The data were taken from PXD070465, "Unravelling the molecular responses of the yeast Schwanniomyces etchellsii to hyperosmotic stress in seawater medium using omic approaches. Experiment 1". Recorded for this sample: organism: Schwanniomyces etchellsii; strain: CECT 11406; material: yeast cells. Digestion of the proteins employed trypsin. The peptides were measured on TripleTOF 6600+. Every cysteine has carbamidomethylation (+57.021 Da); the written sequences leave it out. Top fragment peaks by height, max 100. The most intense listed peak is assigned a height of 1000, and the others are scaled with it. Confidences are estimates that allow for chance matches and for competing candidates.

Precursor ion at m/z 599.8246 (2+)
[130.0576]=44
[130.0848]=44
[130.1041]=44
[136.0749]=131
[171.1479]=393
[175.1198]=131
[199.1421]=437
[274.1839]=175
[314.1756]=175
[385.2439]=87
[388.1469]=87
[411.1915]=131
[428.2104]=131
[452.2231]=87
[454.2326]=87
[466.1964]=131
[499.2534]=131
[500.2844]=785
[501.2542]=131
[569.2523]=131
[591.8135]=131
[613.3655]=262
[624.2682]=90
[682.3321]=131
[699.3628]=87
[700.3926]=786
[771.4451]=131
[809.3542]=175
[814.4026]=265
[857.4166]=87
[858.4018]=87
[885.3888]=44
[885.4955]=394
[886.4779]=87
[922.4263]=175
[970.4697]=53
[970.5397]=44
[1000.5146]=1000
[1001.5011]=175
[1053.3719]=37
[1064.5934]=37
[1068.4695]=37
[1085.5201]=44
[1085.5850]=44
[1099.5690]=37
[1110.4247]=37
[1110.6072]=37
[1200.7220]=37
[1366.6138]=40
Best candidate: VVDNASLPEVR (near certain)
Mods: none
Formula: C51H87N15O18
Explained intensity: 68%
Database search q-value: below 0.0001
Ion assignments: 171.1479 -> a_2; 175.1198 -> y_1; 199.1421 -> b_2; 274.1839 -> y_2; 314.1756 -> b_3; 388.1469 -> int(DNAS); 411.1915 -> b_4-NH3; 428.2104 -> b_4; 499.2534 -> b_5; 500.2844 -> y_4; 569.2523 -> b_6-NH3; 613.3655 -> y_5; 682.3321 -> b_7-NH3; 699.3628 -> b_7; 700.3926 -> y_6; 771.4451 -> y_7; 885.4955 -> y_8; 1000.5146 -> y_9; 1099.5690 -> y_10